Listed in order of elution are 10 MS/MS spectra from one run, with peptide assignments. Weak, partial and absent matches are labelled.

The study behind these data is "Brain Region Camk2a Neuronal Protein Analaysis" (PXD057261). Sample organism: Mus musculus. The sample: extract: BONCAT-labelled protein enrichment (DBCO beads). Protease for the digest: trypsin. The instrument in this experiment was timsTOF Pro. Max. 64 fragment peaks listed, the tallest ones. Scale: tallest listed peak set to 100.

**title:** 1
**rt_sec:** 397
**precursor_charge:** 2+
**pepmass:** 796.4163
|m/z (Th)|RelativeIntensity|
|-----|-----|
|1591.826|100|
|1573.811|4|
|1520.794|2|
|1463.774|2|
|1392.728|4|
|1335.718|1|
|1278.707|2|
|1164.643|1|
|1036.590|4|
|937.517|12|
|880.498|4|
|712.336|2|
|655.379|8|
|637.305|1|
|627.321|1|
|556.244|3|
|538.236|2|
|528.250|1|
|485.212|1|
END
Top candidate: AGAGGGGGAVGPQPSAKPR
Estimated probability: 0.99
Next best: -
Modified residues: none
Cleavages seen: 11 of 18
Source protein: Centromere protein V (Cenpv, Q9CXS4)
Neutral mass: 1590.818 Da
Order not fixed by the main ion series: P12-Q13, P14-R19
Interpreted peaks: b8 = 485.212; a9 = 528.250; b9-H2O = 538.236; b9 = 556.244; b10-H2O = 637.305; y6 = 655.379; b11 = 712.336; y8 = 880.498; y9 = 937.517; y10 = 1036.590; y12 = 1164.643; y14 = 1278.707; y15 = 1335.718; y16 = 1392.728; y17 = 1463.774; y18 = 1520.794; parent = 1591.826

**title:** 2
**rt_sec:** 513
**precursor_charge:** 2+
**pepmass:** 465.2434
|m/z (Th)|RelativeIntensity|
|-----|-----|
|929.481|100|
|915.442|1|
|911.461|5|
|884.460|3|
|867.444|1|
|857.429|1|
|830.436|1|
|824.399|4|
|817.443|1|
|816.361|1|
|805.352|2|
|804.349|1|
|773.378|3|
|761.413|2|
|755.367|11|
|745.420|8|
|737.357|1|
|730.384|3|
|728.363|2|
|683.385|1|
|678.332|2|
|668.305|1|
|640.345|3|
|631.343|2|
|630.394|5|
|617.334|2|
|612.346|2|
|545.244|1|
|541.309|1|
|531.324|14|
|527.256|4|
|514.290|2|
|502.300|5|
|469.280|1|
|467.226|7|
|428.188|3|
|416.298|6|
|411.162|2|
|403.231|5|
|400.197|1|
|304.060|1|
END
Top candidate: [+27.9949]-RNEVLDR
Estimated probability: 0.65
Next best: -
Neutral mass: 928.472 Da
Interpreted peaks: a3 = 400.197; y3 = 403.231; b3-NH3 = 411.162; b3 = 428.188; y4 = 502.300; b4 = 527.256; a5 = 612.346; y5 = 631.343; b5 = 640.345; y6-NH3 = 728.363; b6-H2O = 737.357; b6 = 755.367; parent = 929.481

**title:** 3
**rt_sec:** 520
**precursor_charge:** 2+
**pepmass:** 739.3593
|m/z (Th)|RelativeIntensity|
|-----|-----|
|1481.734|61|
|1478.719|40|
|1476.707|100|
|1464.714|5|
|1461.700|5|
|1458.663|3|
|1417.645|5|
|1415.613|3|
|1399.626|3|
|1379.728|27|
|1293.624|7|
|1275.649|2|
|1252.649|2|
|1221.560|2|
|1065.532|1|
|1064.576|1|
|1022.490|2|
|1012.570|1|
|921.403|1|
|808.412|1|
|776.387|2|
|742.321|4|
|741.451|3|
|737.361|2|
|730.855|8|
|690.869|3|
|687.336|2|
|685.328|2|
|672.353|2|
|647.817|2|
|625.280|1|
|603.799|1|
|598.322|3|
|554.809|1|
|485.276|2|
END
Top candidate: SPSPSPTSPGS[+79.9663]LRK
Estimated probability: 0.60
Next best: SPSPSPTS[+79.9663]PGSLRK (0.15)
The peaks do not settle the modification site.
Neutral mass: 1476.704 Da
Interpreted peaks (best match): y11-H3PO4^2+ = 554.809; y12-H3PO4^2+ = 598.322; y11^2+ = 603.799; y13-NH3^2+ = 687.336; parent-NH3^2+ = 730.855; y6 = 737.361; y9 = 1022.490; y12 = 1293.624

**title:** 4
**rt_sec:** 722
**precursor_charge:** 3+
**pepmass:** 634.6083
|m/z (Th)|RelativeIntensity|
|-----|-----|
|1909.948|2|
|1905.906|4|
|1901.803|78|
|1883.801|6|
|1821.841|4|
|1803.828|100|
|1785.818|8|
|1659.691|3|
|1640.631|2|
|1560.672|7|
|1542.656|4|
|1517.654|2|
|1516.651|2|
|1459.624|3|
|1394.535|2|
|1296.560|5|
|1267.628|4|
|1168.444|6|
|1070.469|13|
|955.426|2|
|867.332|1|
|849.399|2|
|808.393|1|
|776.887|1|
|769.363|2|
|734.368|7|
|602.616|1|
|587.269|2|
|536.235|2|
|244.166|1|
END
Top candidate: RS[+79.9663]REEEWDPEYTPK
Estimated probability: 0.80
Next best: -
Neutral mass: 1900.803 Da
Interpreted peaks: y2 = 244.166; y6 = 734.368; b6-H3PO4 = 769.363; y7 = 849.399; b6 = 867.332; b7-H3PO4 = 955.426; b8-H3PO4 = 1070.469; b8 = 1168.444; b10-H3PO4 = 1296.560; b10 = 1394.535; b11-H3PO4 = 1459.624; b12-H3PO4 = 1560.672; b12-H2O = 1640.631; parent = 1901.803

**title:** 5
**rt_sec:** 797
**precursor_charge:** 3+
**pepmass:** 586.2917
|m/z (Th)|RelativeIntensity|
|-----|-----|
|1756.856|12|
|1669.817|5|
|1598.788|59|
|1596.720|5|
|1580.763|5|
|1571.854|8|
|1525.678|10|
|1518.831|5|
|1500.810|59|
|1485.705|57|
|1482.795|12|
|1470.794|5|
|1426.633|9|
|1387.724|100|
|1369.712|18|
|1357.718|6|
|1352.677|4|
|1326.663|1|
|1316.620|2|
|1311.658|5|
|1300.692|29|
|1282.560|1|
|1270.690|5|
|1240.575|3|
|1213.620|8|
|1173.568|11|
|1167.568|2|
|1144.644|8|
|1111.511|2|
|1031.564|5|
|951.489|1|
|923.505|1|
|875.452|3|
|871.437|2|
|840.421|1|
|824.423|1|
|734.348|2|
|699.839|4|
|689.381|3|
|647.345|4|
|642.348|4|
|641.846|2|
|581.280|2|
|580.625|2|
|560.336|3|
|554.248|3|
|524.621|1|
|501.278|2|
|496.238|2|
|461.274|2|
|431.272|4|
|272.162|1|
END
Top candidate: SALSS[+79.9663]SLRDLSEAGKR
Estimated probability: 0.60
Next best: SALSSS[+79.9663]LRDLSEAGKR (0.40)
The peaks do not settle the modification site.
Source protein: IQ motif and SEC7 domain-containing protein 1 (Iqsec1, Q8R0S2)
Neutral mass: 1755.853 Da
Interpreted peaks (best match): b3 = 272.162; y4 = 431.272; y6 = 647.345; y12^2+ = 699.839; y13-H2O^2+ = 734.348; y8 = 875.452; y9 = 1031.564; y10 = 1144.644; y12-H3PO4 = 1300.692; y13-H3PO4 = 1387.724; y13 = 1485.705; y14-H3PO4 = 1500.810; y15-H3PO4 = 1571.854; y14-H2O = 1580.763; y14 = 1598.788; y15 = 1669.817; parent = 1756.856

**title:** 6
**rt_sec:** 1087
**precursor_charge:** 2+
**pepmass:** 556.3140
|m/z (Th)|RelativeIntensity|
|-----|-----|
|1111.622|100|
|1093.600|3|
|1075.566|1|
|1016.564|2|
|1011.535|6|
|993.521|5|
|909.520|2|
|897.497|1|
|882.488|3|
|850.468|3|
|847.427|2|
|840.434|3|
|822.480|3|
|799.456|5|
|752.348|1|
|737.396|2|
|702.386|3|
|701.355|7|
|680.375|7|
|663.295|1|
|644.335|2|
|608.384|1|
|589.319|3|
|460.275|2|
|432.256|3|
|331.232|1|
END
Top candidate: [+27.9949]-ILRGPDGLSR
Estimated probability: 0.80
Next best: -
Neutral mass: 1110.613 Da
Interpreted peaks: y4 = 432.256; y6 = 644.335; b6 = 680.375; y7 = 701.355; b7 = 737.396; a8 = 822.480; y8-NH3 = 840.434; b8 = 850.468; parent = 1111.622

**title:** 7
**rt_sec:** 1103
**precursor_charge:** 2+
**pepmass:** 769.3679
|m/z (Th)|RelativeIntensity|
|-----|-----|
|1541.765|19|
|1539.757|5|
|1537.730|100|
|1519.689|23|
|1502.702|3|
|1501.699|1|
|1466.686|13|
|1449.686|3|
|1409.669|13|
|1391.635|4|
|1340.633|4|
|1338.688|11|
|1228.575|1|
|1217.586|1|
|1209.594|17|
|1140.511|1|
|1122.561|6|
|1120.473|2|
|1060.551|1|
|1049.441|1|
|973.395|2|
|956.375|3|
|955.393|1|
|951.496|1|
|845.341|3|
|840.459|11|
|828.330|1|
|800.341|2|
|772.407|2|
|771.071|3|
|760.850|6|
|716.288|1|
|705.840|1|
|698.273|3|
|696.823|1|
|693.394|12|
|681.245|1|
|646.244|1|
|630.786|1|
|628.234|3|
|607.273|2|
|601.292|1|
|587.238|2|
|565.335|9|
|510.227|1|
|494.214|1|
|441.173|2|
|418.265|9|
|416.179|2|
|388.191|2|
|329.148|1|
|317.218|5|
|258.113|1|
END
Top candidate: AGAESD[-18.0106]GQFQFTGIK
Estimated probability: 0.85
Next best: -
Modified residues: dehydration on D6
Cleavages seen: 10 of 14
Source protein: ATP synthase F(0) complex subunit k, mitochondrial (Atp5mk, Q78IK2)
Neutral mass: 1536.721 Da
Order not fixed by the main ion series: A3-E4, D6-Q8, G13-I14
Interpreted peaks: y3 = 317.218; b4 = 329.148; b5 = 416.179; y4 = 418.265; y5 = 565.335; b8-NH3 = 681.245; y6 = 693.394; y13-NH3^2+ = 696.823; b8 = 698.273; parent-NH3^2+ = 760.850; b9-NH3 = 828.330; y7 = 840.459; b9 = 845.341; y8-NH3 = 951.496; b10-H2O = 955.393; b10-NH3 = 956.375; b10 = 973.395; b11 = 1120.473; y10 = 1122.561; y11 = 1209.594; b14 = 1391.635; y13 = 1409.669; y14-NH3 = 1449.686; y14 = 1466.686; parent = 1537.730

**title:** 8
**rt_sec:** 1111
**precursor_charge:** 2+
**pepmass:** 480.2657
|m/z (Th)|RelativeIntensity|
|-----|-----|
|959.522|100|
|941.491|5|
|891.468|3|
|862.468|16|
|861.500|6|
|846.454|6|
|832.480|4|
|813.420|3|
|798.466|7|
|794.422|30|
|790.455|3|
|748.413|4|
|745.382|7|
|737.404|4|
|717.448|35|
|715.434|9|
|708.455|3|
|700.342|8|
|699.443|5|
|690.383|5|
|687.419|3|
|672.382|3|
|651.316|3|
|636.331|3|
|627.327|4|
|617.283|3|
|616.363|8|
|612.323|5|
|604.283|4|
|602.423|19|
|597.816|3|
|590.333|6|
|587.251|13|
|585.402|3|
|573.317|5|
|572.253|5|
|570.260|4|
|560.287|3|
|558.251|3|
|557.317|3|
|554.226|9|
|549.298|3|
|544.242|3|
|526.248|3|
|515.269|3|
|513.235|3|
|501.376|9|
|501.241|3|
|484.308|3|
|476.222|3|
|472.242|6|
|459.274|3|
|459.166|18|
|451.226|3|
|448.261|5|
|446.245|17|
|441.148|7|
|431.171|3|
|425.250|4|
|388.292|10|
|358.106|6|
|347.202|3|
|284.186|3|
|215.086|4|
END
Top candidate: C[+39.9949]VDTILKK
Estimated probability: 0.75
Next best: -
Neutral mass: 958.517 Da
Interpreted peaks: a2 = 215.086; b3 = 358.106; y3 = 388.292; b4-H2O = 441.148; y4 = 501.376; b5-H2O = 554.226; y5-NH3 = 585.402; y5 = 602.423; y6-H2O = 699.443; y6 = 717.448; b7 = 813.420; parent = 959.522

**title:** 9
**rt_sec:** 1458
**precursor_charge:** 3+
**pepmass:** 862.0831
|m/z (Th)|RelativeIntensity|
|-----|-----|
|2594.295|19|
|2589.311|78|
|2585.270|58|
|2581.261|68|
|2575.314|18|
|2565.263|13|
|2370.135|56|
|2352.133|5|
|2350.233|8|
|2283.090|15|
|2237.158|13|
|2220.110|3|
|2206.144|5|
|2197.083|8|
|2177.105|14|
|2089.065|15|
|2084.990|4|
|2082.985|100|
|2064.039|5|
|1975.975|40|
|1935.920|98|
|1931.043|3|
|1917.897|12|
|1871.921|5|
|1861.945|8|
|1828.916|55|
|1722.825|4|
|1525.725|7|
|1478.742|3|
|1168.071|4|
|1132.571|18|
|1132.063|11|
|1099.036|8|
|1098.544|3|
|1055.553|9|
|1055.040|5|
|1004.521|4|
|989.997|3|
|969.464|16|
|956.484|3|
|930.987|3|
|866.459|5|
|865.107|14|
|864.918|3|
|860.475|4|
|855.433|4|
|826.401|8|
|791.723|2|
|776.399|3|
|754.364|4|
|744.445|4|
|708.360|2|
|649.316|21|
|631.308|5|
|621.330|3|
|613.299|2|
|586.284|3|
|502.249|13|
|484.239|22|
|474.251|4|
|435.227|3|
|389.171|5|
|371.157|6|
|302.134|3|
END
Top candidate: DVSSLFPDVVNC[+57.0215]M[+31.9898]QTDNLELKK
Estimated probability: 0.40
Next best: -
Neutral mass: 2583.227 Da
Interpreted peaks: b3 = 302.134; b4-H2O = 371.157; b4 = 389.171; internal SSLF = 435.227; b5-H2O = 484.239; b5 = 502.249; b6-H2O = 631.308; b6 = 649.316; y18^2+ = 1098.544; y18^2+ M+1 = 1099.036; y12 = 1525.725; y16-H2O = 1917.897; y16 = 1935.920; y17 = 2082.985; y19 = 2283.090; y20-H2O = 2352.133; y20 = 2370.135

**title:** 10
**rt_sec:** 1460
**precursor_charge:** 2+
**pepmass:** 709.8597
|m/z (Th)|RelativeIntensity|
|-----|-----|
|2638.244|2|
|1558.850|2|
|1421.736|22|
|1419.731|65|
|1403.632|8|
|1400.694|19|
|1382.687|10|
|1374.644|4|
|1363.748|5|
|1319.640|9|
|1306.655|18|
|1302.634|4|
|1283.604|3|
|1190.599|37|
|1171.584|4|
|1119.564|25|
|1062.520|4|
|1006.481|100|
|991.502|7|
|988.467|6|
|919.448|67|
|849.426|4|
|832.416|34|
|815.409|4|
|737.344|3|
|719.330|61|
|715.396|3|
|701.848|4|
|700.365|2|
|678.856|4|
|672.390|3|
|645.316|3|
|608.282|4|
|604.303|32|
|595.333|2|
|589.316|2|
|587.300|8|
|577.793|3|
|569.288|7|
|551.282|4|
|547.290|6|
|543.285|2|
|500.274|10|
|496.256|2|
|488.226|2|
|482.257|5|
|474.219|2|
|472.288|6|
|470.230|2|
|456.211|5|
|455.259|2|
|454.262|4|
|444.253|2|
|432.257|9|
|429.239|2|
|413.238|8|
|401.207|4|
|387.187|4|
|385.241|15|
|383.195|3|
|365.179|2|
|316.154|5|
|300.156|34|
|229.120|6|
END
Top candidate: VEALSSLDGDLSGR
Estimated probability: 0.99
Next best: -
Modified residues: none
Cleavages seen: 10 of 13
Source protein: Creatine kinase B-type (Ckb, Q04447)
Neutral mass: 1417.705 Da
Order not fixed by the main ion series: L11-R14
Interpreted peaks: b2 = 229.120; b3 = 300.156; b4 = 413.238; y4 = 432.257; b5-H2O = 482.257; b5 = 500.274; y5 = 547.290; y11-H2O^2+ = 551.282; b6-H2O = 569.288; b6 = 587.300; y6 = 604.303; y7 = 719.330; b8 = 815.409; y8 = 832.416; y9 = 919.448; y10-H2O = 988.467; y10 = 1006.481; y11 = 1119.564; y12 = 1190.599; y13-NH3 = 1302.634; y13 = 1319.640